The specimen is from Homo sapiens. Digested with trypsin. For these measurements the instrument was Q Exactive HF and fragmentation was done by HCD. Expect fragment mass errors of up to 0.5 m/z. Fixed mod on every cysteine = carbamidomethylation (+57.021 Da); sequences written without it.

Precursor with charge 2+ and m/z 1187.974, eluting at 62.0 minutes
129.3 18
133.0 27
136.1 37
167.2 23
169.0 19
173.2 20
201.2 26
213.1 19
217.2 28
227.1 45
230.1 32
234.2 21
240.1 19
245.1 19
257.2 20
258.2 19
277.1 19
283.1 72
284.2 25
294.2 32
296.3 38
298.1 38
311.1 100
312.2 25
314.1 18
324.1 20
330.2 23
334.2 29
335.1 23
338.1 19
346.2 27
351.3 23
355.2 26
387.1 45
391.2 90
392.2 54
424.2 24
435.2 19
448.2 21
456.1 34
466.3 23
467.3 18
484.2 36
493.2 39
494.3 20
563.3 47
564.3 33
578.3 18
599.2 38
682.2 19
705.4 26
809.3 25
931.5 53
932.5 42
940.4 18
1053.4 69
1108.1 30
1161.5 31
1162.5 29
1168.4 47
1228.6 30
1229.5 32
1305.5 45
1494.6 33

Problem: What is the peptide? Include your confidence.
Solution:
#1 CPPECPESLHDLMCQCWR	very strong, 99%

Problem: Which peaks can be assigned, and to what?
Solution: 133.0 a1+ | 230.1 a2+ | 240.1 b2-H2O+ | 355.2 b3+ | 456.1 a4+ | 466.3 b4-H2O+ | 484.2 b4+ | 809.3 y5+ | 940.4 y6+ | 1053.4 y7+ | 1108.1 y17++ | 1168.4 y8+ | 1305.5 y9+

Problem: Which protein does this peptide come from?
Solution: Proto-oncogene tyrosine-protein kinase Src (SRC, P12931), residues 486 to 503.

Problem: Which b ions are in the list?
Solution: b3 and b4.